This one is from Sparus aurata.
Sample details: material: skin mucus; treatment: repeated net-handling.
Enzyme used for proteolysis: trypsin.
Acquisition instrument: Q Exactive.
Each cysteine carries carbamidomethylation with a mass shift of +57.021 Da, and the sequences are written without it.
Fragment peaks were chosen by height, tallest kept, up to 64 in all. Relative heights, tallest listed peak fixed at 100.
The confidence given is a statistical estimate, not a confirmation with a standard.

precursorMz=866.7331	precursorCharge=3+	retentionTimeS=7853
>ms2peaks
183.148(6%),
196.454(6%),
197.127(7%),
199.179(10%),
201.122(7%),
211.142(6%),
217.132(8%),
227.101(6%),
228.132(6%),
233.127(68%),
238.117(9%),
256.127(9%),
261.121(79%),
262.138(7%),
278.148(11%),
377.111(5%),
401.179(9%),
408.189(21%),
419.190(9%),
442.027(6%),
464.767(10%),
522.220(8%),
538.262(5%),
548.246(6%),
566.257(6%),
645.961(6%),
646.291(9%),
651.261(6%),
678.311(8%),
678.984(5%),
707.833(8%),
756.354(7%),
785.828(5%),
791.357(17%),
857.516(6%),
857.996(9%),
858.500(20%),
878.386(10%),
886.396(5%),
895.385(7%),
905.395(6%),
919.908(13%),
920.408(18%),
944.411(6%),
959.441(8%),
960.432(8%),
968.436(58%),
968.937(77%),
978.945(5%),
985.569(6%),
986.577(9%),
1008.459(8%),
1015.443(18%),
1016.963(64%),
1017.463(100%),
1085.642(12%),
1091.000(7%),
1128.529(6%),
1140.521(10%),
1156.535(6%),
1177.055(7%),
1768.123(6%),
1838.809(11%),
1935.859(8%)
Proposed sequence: SAPYFPPPEGYTYIHNLEMEDK (confident)
PTMs: none
Bond coverage: 12 of 21
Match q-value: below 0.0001
Protein: Heteroous nuclear ribonucleoprotein U like 1 (HNRNPUL1, A0A671XLI7)
Position in protein: 455-476
Organism: Sparus aurata
Measured neutral mass: 2597.177 Da
Residues whose order the peaks leave open: S1-P3, P8-T12, N16-L17, M19-E20, D21-K22
Fragment assignments:
y2+	262.14
y4+	522.22
y5+	651.26
y7+	878.39
y8+	1015.44
y9+	1128.53
y10++	646.29
y15+	1838.81
y15++	919.91
y16+	1935.86
y16++	968.44
y17++	1016.96
b3+	256.13
b4+	419.19
b5+	566.26
y16-H2O++	959.44
b3-H2O+	238.12
b4-H2O+	401.18
b5-H2O+	548.25
a3+	228.13
a5+	538.26
internal-PYF	408.19
y15++ 13C	920.41
y16++ 13C	968.94
y17++ 13C	1017.46